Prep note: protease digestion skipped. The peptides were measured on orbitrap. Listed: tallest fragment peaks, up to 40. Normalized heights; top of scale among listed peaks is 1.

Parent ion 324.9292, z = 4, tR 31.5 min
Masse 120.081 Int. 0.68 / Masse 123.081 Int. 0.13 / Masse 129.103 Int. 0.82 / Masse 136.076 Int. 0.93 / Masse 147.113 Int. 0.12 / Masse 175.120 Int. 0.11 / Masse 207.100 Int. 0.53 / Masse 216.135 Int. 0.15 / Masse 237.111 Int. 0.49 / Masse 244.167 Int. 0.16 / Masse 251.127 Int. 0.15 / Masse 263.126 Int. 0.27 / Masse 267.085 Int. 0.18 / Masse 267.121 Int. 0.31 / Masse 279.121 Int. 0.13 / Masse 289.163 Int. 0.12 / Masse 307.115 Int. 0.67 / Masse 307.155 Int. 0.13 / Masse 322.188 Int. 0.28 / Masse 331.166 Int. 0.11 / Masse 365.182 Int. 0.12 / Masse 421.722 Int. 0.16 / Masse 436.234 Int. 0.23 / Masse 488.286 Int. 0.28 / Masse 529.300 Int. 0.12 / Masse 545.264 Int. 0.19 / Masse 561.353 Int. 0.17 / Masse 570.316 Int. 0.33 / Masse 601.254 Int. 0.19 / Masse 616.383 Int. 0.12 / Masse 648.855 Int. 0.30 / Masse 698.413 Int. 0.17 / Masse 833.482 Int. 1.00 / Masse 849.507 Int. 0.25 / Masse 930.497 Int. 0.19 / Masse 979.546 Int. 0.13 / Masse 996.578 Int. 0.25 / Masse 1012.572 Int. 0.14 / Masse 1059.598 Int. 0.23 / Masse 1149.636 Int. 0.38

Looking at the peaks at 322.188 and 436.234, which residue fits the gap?
The step is 114.046; asparagine (N) has residue mass 114.043 and matches it.

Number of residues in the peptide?
9 residues.

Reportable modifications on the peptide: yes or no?
The answer is no.

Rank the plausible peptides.
HYIRKYNRF (confident)

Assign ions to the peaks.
[(120.081, "immonium F"), (136.076, "immonium Y"), (322.188, "y(2)"), (436.234, "y(3)"), (561.353, "internal YIRK"), (570.316, "b(4)"), (648.855, "parent^2+"), (698.413, "b(5)"), (979.546, "y(7)-NH3"), (996.578, "y(7)")]

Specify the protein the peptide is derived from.
Small ribosomal subunit protein uS17 (RPS11, P62280), residues 94 to 102.

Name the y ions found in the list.
y2, y3 and y7.

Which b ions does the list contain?
b4 and b5.